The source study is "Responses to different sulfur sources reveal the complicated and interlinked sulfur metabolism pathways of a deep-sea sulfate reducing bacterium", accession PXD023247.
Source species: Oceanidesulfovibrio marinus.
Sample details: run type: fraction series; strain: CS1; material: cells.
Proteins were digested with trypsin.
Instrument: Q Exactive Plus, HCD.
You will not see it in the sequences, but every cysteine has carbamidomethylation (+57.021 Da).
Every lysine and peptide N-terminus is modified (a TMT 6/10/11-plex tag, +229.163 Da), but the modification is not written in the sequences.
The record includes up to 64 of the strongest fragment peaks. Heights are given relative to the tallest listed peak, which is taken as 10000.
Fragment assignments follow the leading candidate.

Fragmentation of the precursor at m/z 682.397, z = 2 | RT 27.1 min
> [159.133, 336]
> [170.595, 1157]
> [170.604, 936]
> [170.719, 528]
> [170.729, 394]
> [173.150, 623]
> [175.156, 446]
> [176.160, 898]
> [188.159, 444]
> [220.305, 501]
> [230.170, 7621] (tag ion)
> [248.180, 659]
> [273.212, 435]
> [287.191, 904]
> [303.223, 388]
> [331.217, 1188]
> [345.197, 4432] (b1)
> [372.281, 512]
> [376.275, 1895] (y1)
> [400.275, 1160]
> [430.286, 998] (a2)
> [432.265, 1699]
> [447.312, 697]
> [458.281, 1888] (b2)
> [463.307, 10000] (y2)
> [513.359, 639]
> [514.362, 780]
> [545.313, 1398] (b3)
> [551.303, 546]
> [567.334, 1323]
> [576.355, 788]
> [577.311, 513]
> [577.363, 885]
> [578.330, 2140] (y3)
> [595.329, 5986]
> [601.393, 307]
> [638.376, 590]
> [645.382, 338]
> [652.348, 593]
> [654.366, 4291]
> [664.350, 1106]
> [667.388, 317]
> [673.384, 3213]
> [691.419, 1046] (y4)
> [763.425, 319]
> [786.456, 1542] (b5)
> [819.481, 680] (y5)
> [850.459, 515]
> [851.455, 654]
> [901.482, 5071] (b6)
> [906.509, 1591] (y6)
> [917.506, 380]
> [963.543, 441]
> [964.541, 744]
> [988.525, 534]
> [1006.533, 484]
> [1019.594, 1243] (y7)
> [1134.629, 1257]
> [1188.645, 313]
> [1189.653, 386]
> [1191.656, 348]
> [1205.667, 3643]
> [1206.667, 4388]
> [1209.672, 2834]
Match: DLSQIDSK, probability 99%
Bonds covered: 7 of 7
Observed mass: 1362.779 Da
Stretches of unproven order: none